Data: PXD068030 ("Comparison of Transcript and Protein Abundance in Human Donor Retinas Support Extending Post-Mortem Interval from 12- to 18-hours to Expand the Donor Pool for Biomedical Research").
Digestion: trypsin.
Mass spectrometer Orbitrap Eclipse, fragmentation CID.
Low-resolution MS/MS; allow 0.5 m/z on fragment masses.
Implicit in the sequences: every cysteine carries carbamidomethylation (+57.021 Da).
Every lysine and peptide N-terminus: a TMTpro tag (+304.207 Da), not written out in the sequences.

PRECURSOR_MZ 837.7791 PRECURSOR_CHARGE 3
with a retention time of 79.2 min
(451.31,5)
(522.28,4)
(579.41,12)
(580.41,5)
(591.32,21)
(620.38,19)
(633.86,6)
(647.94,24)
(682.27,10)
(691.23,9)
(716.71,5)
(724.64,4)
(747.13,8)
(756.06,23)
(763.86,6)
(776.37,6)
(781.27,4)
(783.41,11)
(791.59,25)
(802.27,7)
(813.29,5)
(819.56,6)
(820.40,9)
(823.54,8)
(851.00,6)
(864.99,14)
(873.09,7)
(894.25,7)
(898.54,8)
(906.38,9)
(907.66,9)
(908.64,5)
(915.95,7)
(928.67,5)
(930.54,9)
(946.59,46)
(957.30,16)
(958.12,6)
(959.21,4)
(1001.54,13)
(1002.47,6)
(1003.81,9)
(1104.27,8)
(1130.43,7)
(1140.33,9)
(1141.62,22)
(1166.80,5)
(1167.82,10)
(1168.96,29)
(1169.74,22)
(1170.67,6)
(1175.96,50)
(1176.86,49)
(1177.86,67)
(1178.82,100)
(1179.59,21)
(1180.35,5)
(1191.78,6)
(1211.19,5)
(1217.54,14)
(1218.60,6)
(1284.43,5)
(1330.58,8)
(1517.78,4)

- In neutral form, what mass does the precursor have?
  Evaluating 3 × (m/z − 1.00728) gives 2510.315 Da.

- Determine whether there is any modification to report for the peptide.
  No modifications to list.

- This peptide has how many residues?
  17 amino acid residues.

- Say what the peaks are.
  682.27 y6, 783.41 y7, 930.54 y8, 1001.54 y9, 1130.43 y10, 1217.54 y11, 1330.58 y12, 946.59 y14++, 620.38 b3, 591.32 b5++, 647.94 b6++, 756.06 b8++, 791.59 b9++, 864.99 b10++, 1168.96 b16++, 747.13 b8-H2O++, 1002.47 y9 iso1, 1218.60 y11 iso1

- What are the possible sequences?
  SLDKEISEAFTSTGFDR
How sure: very high
Alternative assignments: n/a

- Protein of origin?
  Bcl-2-like protein 13 (BCL2L13, Q9BXK5), residues 69 to 85.